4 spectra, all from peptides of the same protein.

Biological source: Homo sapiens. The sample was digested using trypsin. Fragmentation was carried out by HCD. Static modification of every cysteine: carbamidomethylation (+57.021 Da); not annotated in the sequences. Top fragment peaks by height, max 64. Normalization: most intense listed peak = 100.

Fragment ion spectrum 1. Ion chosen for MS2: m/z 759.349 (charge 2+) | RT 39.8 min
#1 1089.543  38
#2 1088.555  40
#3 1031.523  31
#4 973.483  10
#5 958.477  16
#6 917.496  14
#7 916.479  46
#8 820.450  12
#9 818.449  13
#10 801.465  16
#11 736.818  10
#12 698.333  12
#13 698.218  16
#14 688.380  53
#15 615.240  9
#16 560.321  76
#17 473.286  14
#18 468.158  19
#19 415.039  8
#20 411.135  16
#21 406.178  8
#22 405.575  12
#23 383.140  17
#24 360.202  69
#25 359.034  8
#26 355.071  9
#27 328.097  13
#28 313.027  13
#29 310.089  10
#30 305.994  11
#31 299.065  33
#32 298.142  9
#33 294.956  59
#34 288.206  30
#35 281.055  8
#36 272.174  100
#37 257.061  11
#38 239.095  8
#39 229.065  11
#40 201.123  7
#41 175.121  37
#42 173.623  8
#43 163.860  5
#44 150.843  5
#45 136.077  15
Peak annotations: 175.121 (y1) | 360.202 (y3) | 473.286 (y4) | 560.321 (y5) | 688.380 (y6) | 801.465 (y7) | 1031.523 (y9)
Top hit: CPATGDDLQSLGQR
Assignment confidence: 90%

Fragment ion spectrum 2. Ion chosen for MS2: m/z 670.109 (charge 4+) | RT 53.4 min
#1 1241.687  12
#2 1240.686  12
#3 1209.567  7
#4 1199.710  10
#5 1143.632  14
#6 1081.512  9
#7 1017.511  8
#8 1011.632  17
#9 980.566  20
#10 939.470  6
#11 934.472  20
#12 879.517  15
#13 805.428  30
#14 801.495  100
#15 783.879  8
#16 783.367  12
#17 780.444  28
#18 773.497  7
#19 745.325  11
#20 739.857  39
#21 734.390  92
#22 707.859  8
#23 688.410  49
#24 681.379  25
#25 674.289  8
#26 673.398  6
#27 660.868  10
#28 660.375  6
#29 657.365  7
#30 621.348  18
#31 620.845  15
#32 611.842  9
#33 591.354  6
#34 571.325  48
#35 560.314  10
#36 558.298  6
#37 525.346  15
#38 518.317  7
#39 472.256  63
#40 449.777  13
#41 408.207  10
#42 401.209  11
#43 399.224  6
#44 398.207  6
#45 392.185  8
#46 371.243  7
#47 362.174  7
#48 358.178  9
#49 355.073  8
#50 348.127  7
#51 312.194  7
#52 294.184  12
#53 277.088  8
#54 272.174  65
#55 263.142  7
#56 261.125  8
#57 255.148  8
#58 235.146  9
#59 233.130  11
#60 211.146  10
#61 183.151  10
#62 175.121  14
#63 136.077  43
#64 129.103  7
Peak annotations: 136.077 (Imm-Y) | 175.121 (y1) | 183.151 (LP-28 internal) | 211.146 (LP internal) | 235.146 (YV-28 internal) | 255.148 (y2-17) | 263.142 (YV internal) | 272.174 (y2) | 277.088 (M(+15.99)E internal) | 294.184 (PLT-18 internal) | 312.194 (PLT internal) | 348.127 (M(+15.99)EA internal) | 398.207 (PTAQ internal) | 399.224 (PLTS internal) | 449.777 (b8^2+) | 472.256 (y4) | 525.346 (b5) | 560.314 (PSVLY internal) | 571.325 (y5) | 591.354 (b11-18^2+) | 673.398 (PSVLYL internal) | 674.289 (PTAQM(+15.99)E internal) | 688.410 (b6) | 707.859 (y13-64^2+) | 734.390 (y6) | 739.857 (y13^2+) | 773.497 (a7) | 783.367 (y14^2+) | 801.495 (b7) | 805.428 (y7) | 934.472 (y8) | 1011.632 (b9) | 1017.511 (y9-64) | 1081.512 (y9) | 1199.710 (b11) | 1209.567 (y10)
Top hit: KPSVLYLPLTSPTAQM(+15.99)EAYVAEPR
Assignment confidence: 99%

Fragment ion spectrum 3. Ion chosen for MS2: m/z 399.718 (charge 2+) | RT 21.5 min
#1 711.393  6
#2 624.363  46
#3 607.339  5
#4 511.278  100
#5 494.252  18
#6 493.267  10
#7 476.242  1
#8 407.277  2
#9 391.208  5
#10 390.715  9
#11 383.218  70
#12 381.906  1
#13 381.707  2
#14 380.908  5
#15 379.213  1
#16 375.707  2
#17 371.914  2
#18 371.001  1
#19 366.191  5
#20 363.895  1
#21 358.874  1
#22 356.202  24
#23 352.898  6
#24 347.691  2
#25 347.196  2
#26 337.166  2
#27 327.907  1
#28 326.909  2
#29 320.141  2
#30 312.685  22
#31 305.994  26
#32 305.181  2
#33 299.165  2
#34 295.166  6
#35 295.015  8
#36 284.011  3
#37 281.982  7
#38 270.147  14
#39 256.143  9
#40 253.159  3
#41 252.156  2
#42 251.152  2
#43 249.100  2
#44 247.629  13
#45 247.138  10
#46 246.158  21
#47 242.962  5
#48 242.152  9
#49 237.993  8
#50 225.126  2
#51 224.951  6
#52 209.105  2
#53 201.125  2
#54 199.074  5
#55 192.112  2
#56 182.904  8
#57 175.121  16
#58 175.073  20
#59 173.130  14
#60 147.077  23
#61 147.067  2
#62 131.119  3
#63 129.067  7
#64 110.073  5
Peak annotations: 110.073 (Imm-H) | 147.077 (a2) | 173.130 (SI-28 internal) | 175.073 (b2) | 175.121 (y1) | 201.125 (SI internal) | 209.105 (HA internal) | 242.152 (IQ internal) | 246.158 (y2) | 247.629 (y4-17^2+) | 256.143 (y4^2+) | 270.147 (b3-18) | 312.685 (y5^2+) | 337.166 (QHA internal) | 347.196 (y6-18^2+) | 347.691 (y6-17^2+) | 356.202 (y6^2+) | 366.191 (y3-17) | 379.213 (IQH internal) | 383.218 (y3) | 390.715 (parent-18^2+) | 391.208 (parent-17^2+) | 493.267 (y4-18) | 494.252 (y4-17) | 511.278 (y4) | 607.339 (y5-17) | 624.363 (y5) | 711.393 (y6)
Top hit: SSIQHAR
Assignment confidence: 99%

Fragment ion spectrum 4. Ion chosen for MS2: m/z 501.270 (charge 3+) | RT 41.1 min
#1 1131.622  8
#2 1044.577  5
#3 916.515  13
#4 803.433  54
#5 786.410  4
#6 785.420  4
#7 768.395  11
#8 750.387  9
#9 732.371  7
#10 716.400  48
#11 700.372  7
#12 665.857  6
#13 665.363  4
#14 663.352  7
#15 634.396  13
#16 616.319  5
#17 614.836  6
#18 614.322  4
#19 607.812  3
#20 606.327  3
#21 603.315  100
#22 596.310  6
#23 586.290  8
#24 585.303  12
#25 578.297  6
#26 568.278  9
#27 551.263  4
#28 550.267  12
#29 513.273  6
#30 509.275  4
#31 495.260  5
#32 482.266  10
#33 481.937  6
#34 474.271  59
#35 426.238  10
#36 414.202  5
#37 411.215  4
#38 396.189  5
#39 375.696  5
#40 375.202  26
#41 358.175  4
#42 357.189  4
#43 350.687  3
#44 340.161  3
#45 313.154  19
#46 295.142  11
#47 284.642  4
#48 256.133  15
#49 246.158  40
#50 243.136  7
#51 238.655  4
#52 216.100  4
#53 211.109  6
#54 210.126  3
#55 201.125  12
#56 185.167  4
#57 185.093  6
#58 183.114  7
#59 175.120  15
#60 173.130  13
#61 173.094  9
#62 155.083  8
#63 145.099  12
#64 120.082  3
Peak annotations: 145.099 (a2) | 155.083 (b2-18) | 173.094 (b2) | 173.130 (LS-28 internal) | 175.120 (y1) | 183.114 (LS-18 internal) | 185.093 (PS internal) | 201.125 (LS internal) | 216.100 (SQ internal) | 243.136 (IE internal) | 246.158 (y2) | 256.133 (b3-18) | 295.142 (PSQ-18 internal) | 313.154 (PSQ internal) | 357.189 (y3-18) | 358.175 (y3-17) | 375.202 (y3) | 414.202 (TPSQ internal) | 426.238 (PSQL internal) | 474.271 (y4) | 513.273 (PSQLS internal) | 568.278 (b6-18) | 585.303 (y5-18) | 586.290 (b6) | 603.315 (y5) | 606.327 (y11-17^2+) | 614.836 (y11^2+) | 665.363 (y12^2+) | 716.400 (y6) | 768.395 (b8-18) | 785.420 (y7-18) | 786.410 (b8) | 803.433 (y7) | 916.515 (y8) | 1044.577 (y9)
Top hit: ATTPSQLSIEVEAR
Assignment confidence: 99%

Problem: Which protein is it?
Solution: NHS-like protein 2 (NHSL2, Q5HYW2).

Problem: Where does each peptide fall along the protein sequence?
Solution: ATTPSQLSIEVEAR (684-697), SSIQHAR (908-914), KPSVLYLPLTSPTAQMEAYVAEPR (1007-1030), CPATGDDLQSLGQR (1045-1058).

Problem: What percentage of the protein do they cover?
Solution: 5% coverage, from 59 of 1225 residues.